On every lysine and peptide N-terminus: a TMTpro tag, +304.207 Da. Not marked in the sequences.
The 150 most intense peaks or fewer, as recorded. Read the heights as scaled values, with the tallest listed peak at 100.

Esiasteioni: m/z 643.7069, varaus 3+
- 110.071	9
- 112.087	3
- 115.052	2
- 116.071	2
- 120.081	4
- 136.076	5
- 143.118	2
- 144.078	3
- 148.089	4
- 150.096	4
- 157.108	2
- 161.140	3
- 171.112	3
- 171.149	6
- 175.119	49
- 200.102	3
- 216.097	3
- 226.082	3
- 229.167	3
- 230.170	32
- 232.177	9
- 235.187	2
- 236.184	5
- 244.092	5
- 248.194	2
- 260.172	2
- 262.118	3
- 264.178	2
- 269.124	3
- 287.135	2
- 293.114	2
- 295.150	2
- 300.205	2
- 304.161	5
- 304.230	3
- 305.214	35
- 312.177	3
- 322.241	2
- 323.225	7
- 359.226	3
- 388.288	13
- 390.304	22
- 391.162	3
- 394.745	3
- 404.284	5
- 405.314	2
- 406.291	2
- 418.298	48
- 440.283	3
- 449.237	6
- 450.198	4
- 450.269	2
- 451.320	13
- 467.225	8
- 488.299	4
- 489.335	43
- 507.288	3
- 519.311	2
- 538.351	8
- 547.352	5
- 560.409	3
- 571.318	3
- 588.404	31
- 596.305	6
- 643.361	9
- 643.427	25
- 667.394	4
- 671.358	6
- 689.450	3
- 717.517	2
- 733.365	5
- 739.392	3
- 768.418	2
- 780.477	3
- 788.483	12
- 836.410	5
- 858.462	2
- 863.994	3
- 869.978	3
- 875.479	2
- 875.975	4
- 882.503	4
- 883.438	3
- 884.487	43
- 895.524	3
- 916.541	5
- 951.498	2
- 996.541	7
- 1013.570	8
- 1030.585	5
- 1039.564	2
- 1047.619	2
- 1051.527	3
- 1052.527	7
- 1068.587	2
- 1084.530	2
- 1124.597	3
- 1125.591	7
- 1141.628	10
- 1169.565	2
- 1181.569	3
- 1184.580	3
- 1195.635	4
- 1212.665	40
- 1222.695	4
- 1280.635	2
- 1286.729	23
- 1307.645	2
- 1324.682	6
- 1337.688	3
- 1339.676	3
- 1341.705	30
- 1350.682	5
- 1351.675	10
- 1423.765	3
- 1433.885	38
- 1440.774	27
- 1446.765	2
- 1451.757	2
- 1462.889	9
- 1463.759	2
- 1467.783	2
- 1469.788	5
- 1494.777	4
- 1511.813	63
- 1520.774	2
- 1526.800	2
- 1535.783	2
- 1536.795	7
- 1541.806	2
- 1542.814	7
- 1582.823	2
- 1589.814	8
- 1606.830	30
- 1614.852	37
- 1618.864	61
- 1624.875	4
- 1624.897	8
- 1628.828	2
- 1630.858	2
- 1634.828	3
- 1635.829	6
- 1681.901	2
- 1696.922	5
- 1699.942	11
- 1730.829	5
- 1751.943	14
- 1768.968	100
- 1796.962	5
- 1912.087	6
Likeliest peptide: IAVEAQNKYER
Probability: 0.99
Could also be: none found
Mods: only the fixed ones
Elemental formula: C73[13C]14H143N19[15N]4O25
Monoisotopic mass: 1928.0977 Da
Mass error: +0.6 ppm
Explained intensity: 38%
Backbone bonds with an ion: 10 of 10
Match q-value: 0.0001
Protein: Nucleoprotein TPR (Tpr, F6ZDS4)
Residues: 1148-1158
Organism: Mus musculus
Measured neutral mass: 1928.099 Da
Annotation: y10 (1511.813), y1 (175.119), b1 (418.298), b2 (489.335), y7 (1212.665), whole tag (305.214), b3 (588.404), y8 (1341.705), y9 (1440.774), a1 (390.304), b5 (788.483), y6 (1141.628), b8 (1462.889), y5 (1013.570), y3 (467.225), y5-NH3 (996.541), y8-NH3 (1324.682), y8^2+ (671.358), b6 (916.541), y2 (304.161), b7 (1030.585), Y immonium (136.076), y3-NH3 (450.198), y10-NH3 (1494.777), y4-NH3 (882.503), y7-NH3 (1195.635), a3 (560.409), R-NH3 immonium (112.087), y5^2+ (507.288), y6-NH3 (1124.597), y6^2+ (571.318), y1-H2O (157.108), y4^2+ (450.269), y2-NH3 (287.135)

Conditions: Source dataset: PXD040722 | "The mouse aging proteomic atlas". The sample is from Mus musculus. Conditions of this sample: strain: C57BL/6J; genotype: wild type; mixed in run: ages 6, 15, 24 and 30 months. Protease: trypsin. Acquisition instrument: Orbitrap Fusion Lumos.